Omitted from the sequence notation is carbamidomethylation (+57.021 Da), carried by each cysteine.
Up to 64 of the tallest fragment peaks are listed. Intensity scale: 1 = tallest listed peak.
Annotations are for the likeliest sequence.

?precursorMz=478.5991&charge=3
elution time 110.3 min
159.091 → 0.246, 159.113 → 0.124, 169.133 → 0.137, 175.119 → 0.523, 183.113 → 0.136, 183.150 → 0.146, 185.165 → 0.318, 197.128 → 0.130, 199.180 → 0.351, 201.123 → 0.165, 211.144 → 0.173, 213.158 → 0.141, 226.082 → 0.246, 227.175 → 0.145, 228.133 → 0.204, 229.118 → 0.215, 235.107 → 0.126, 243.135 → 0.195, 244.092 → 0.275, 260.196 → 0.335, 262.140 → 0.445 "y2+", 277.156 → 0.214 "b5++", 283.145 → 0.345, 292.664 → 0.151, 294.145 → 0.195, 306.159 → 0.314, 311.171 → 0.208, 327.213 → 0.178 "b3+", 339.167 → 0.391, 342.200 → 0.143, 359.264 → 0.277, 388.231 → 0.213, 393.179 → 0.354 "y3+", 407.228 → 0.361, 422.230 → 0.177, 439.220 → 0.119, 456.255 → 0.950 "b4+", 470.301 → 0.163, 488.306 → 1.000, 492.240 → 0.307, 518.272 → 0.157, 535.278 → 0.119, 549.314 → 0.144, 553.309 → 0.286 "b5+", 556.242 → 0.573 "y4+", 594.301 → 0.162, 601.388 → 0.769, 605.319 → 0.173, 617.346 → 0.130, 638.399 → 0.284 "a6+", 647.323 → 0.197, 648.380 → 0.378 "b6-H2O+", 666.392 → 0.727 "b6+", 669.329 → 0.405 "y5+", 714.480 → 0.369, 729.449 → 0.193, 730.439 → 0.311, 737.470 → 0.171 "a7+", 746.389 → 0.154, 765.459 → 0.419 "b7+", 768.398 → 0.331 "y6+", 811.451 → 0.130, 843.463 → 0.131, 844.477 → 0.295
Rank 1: RGLEPLVIYMDK
Confidence in the match: 0.99
Modifications: none
Elemental formula: C65H108N16O18S
Calculated monoisotopic mass: 1432.7748 Da
Precursor mass error: +0.5 ppm
Intensity explained: 32%
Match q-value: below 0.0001
Protein match: Thiol:disulfide interchange protein (dsbC, O67863)
Location: 56-67
Residues whose order the peaks leave open: R1-L3, D11-K12

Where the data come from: Sample from Aquifex aeolicus. The enzyme used for digestion was trypsin. Acquisition details: instrument Q Exactive, fragmentation HCD.